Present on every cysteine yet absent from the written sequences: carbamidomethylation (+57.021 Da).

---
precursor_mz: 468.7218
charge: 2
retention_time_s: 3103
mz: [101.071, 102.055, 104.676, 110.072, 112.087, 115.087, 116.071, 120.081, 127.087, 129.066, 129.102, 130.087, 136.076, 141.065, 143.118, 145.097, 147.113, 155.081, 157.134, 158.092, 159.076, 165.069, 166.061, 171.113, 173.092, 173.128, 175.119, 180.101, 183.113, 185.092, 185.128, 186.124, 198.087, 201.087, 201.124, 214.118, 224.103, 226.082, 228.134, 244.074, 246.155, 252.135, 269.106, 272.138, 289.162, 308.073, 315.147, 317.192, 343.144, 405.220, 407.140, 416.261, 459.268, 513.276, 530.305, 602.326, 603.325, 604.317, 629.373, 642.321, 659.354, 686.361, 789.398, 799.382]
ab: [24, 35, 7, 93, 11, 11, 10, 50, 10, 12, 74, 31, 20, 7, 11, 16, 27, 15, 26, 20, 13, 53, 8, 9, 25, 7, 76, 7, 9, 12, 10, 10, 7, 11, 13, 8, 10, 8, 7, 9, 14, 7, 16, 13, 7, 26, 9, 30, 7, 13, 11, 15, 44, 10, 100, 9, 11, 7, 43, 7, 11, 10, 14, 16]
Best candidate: M[Oxidation]CVAGLNR (prob. 0.99)
Mods: oxidation on M1
Calculated monoisotopic mass: 935.4317 Da
Precursor error: -2.8 ppm
Intensity explained: 31%
Cleavages seen: 6 of 7
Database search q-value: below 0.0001
Protein: Aromatic-amino-acid transaminase TyrB (tyrB, A0ABR4RGW2)
Residues: 375-382
Taxon: Bordetella bronchiseptica
Observed mass: 935.429 Da
Order not shown by the fragments: G5-L6
Peak identities:
y5: 530.305
y1: 175.119
y4: 459.268
y6: 629.373
b2: 308.073
y1-17: 158.092
y7: 789.398
y2-17: 272.138
R-17 immonium: 112.087
b3: 407.140
y5-17: 513.276
b2-64: 244.074
y2: 289.162
b3-64: 343.144
internal VAG: 228.134

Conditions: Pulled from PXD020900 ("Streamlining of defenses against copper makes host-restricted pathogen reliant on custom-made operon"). Species of origin: Bordetella bronchiseptica. Sample details: material: cells; medium: Stainer-Scholte medium. Proteins were subjected to digestion with trypsin. Measurements were performed with Q Exactive as the instrument.